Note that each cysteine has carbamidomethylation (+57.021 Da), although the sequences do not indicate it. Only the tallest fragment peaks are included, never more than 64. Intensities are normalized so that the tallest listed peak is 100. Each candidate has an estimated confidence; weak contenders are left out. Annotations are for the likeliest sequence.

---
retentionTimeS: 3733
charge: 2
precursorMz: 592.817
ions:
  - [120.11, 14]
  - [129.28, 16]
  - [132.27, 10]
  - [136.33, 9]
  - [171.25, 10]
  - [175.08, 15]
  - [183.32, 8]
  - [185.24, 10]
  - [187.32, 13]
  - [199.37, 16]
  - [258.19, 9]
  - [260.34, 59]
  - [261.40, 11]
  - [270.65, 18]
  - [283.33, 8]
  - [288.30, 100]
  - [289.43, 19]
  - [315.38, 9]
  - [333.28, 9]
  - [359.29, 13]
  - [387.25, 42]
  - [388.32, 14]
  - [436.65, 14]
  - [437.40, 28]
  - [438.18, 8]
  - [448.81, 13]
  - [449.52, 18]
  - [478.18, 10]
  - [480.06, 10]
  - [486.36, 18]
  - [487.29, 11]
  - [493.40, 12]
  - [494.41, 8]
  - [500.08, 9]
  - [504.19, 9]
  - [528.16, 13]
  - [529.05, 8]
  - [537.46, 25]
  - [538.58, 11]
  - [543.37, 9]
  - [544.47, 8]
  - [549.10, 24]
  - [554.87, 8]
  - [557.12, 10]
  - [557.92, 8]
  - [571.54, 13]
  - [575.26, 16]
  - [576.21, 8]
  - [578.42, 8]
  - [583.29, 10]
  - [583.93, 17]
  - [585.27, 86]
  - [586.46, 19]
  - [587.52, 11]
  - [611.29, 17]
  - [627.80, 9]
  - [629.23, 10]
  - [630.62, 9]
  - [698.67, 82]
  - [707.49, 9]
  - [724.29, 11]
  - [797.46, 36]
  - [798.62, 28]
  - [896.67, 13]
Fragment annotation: 585.27: y5 | 698.67: y6 | 260.34: b2 | 797.46: y7 | 586.46: y5 13C | 583.93: parent-H2O^2 | 175.08: y1 | 528.16: y4
Ranked matches:
1. QMKVIGSEHR, 0.99
Mods: none
Formula: C49H85N17O15S
Share of listed intensity explained: 29%
Cleavages seen: 6 of 9
Species: Mus musculus
Measured neutral mass: 1183.619 Da

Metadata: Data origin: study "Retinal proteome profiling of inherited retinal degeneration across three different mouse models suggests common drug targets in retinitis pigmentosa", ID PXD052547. In terms of species, the sample is from Mus musculus. Sample conditions: material: retina; genotype: RhoP23H/WT heterozygous; health: retinitis pigmentosa model (autosomal dominant). Digest: trypsin. Spectra were recorded on Orbitrap Fusion Lumos using HCD fragmentation. Expect fragment mass errors of up to 0.5 m/z.